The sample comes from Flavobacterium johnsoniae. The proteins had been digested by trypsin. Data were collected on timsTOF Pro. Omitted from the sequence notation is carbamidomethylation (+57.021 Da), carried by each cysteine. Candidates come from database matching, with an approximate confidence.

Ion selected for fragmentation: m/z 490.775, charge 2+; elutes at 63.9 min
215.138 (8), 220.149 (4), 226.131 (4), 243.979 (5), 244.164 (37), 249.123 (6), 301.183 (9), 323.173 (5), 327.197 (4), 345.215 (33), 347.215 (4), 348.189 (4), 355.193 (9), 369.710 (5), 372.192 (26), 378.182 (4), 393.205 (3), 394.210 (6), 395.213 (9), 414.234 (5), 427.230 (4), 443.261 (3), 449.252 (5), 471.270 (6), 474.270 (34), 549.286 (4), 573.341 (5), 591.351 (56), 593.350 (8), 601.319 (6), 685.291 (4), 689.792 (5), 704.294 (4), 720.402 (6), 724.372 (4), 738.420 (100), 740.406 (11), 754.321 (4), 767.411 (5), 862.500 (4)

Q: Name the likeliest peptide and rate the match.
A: EIFVFTPK
Certainty: secure
Also possible: none close

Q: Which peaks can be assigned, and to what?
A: 215.138 a(2); 244.164 y(2); 249.123 internal FT; 327.197 y(3)-H2O; 345.215 y(3); 348.189 internal VFT; 369.710 y(6)++; 372.192 b(3)-H2O; 394.210 internal FVF; 474.270 y(4)-H2O; 573.341 y(5)-H2O; 591.351 y(5); 720.402 y(6)-H2O; 738.420 y(6)

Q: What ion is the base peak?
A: What appears at m/z 738.420 is y(6), namely the last 6 residues (FVFTPK), charge 1+.

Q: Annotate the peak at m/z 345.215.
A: That's y(3) at m/z 345.215, in other words the last 3 residues (TPK), charge 1+.

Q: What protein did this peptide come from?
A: GTP pyrophosphokinase (SAMN05444388_10639, A0A1M5PTW2), residues 403 to 410 (other genes whose proteins hold it: 1).